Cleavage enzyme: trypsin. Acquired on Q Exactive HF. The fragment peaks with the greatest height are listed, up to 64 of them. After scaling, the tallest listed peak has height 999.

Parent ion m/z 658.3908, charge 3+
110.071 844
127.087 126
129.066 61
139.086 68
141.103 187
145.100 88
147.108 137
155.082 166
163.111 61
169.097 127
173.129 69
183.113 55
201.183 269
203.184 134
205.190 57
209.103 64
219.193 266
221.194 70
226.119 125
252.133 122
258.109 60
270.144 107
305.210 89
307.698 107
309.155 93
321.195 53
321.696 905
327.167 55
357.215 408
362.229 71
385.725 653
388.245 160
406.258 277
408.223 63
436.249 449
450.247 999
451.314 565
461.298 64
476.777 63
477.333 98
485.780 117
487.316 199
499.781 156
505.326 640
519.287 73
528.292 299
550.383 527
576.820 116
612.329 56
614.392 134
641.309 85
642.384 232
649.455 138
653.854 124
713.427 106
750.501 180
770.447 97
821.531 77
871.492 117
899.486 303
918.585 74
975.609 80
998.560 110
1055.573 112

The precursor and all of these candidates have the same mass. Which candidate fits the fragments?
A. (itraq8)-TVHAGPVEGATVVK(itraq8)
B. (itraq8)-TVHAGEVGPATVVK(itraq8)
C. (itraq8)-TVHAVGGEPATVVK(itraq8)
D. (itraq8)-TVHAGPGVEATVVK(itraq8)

B
b and y ions matched in the spectrum: 15 for A, 23 for B, 16 for C and 15 for D.

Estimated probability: 0.99
Annotated peaks: immonium H = 110.071 | internal GP-CO = 127.087 | internal AG = 129.066 | internal PA-CO = 141.103 | internal GP = 155.082 | internal PA = 169.097 | internal HA = 209.103 | internal GPA = 226.119 | internal PAT-H2O = 252.133 | internal AGE = 258.109 | internal PAT = 270.144 | tag ion = 305.210 | b3 2+ = 321.696 | internal GPAT = 327.167 | b4 2+ = 357.215 | b5 2+ = 385.725 | b1 = 406.258 | b6 2+ = 450.247 | y1 = 451.314 | a2 = 477.333 | b2-H2O = 487.316 | b7 2+ = 499.781 | b2 = 505.326 | b8-H2O 2+ = 519.287 | b8 2+ = 528.292 | y2 = 550.383 | b9 2+ = 576.820 | b10 2+ = 612.329 | a3 = 614.392 | b3 = 642.384 | y3 = 649.455 | b11-H2O 2+ = 653.854 | b4 = 713.427 | y4 = 750.501 | b5 = 770.447 | y5 = 821.531 | a6 = 871.492 | b6 = 899.486 | y6 = 918.585 | y7 = 975.609 | b7 = 998.560 | b8 = 1055.573